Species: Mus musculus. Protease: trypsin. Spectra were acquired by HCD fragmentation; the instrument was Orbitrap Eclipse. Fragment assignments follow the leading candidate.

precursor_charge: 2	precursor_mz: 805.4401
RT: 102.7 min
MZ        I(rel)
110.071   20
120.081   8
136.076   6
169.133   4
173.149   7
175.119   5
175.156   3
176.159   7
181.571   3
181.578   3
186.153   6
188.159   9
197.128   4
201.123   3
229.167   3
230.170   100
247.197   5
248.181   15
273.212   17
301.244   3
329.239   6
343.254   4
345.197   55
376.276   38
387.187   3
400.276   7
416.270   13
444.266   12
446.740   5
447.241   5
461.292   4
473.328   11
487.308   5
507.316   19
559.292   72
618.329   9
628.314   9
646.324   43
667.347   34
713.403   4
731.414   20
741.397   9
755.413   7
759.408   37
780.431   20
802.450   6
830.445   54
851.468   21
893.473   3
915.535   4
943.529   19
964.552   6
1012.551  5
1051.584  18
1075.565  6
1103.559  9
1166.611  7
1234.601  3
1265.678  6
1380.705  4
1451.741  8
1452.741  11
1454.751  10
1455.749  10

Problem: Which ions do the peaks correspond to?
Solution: 376.276 y1; 507.316 y2; 667.347 y3; 780.431 y4; 851.468 y5; 964.552 y6; 1051.584 y7; 1166.611 y8; 1265.678 y9; 345.197 b1; 444.266 b2; 559.292 b3; 646.324 b4; 759.408 b5; 830.445 b6; 943.529 b7; 1103.559 b8; 1234.601 b9; 628.314 b4-H2O; 741.397 b5-H2O; 416.270 a2; 618.329 a4; 731.414 a5; 802.450 a6; 915.535 a7; 1075.565 a8; 201.123 int SL; 387.187 int DSLA; 230.170 intact tag

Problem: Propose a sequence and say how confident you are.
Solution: [TMT6plex]-DVDSLALC[Carbamidomethyl]MK[TMT6plex], confident